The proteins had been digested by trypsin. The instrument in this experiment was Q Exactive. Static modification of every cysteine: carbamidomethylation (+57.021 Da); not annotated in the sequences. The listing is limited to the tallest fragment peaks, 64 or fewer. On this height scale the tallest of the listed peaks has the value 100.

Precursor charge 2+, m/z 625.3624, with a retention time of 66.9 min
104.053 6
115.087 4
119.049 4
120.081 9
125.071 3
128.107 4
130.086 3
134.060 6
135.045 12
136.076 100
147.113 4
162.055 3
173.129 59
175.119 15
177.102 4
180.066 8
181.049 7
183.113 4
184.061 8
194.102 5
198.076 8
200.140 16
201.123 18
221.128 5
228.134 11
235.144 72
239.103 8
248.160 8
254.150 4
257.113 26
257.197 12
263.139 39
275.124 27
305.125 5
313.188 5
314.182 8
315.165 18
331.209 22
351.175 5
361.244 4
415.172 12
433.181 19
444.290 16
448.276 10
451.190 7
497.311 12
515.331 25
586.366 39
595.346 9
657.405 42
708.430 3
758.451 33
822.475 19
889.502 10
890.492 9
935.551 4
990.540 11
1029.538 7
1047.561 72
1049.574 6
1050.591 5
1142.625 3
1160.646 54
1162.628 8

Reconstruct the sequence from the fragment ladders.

The precursor at m/z 625.3624, charge 2+, has a neutral mass of 1248.710 Da.

y series from the C-terminal end, starting value H2O + H+ (19.018):
y1 147.113: +128.095 = K
y2 248.160: +101.047 = T
y3 361.244: +113.084 = L/I
y4 448.276: +87.032 = S
y5 595.346: +147.070 = F
y6 708.430: +113.084 = L/I
y7 822.475: +114.045 = N
y8 935.551: +113.076 = L/I
From the final y ion to the whole peptide (MH+): 314.17 = a gap (could be K + W, in either order)

For the b series, read from the N-terminus and start from a proton (1.007):
b2 201.123: +200.116 = a gap (could be L/I + S, or T + V, in either order)
b3 315.165: +114.042 = N

What the steps support is [200.116 Da]NLNLFSLTK; they leave the rest open. Each L may be isoleucine.

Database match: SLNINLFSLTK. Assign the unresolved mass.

SL accounts for the 200.116 gap (calc. 200.116).
Peptide mass: 1248.708 Da (calculated).

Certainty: confident
Fragment assignments:
immonium F 120.081
y(1)-NH3 130.086
y(1) 147.113
a(2) 173.129
b(2)-H2O 183.113
b(2) 201.123
y(2) 248.160
b(3) 315.165
y(3) 361.244
y(4) 448.276
y(5) 595.346
y(6) 708.430
y(7) 822.475
y(8) 935.551